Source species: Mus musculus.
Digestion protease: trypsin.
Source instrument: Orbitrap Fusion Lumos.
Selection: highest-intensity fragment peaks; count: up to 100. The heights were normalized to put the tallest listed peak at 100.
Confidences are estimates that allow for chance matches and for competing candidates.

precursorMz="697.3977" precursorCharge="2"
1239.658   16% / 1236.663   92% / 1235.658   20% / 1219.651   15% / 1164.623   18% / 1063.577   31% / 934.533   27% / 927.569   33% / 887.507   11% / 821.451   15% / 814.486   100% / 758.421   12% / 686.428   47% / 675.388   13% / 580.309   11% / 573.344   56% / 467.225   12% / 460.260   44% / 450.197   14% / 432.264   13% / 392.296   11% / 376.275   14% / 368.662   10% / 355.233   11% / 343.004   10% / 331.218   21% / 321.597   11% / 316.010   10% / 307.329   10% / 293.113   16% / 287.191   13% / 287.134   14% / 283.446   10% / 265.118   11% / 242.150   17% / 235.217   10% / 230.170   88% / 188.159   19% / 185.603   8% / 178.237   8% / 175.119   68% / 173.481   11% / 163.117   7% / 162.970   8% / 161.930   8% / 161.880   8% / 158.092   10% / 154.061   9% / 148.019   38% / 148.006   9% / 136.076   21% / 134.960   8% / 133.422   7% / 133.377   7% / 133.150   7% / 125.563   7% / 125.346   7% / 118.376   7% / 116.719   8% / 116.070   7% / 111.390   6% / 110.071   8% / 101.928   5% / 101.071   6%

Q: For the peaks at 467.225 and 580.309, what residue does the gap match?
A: The gap is 113.084, which matches leucine or isoleucine (L/I), residue mass 113.084.

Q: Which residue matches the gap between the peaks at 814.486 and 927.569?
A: Measured gap 113.083 versus residue mass 113.084: a match to leucine or isoleucine (L/I).

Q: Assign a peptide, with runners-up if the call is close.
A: {"[+229.1629]-TELLQLYER": "99%"}

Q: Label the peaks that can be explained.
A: {"imm(Q)": 101.071, "imm(Y)": 136.076, "y1-NH3": 158.092, "y1": 175.119, "cleaved tag": 230.170, "internal LQ": 242.150, "internal YE-CO": 265.118, "y2-NH3": 287.134, "internal YE": 293.113, "b1": 331.218, "internal LLQ": 355.233, "a2": 432.264, "y3-NH3": 450.197, "b2": 460.260, "y3": 467.225, "b3": 573.344, "y4": 580.309, "b4": 686.428, "b5": 814.486, "y6": 821.451, "b6": 927.569, "y7": 934.533, "y8": 1063.577}

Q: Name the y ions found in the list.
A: y1, y3, y4, y6, y7 and y8.

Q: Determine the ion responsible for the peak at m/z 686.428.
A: m/z 686.428 is labelled b4, which refers to the first 4 residues (TELL), charge 1+.

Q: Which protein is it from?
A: Telomerase-binding protein EST1A (Smg6, P61406), residues 616 to 624.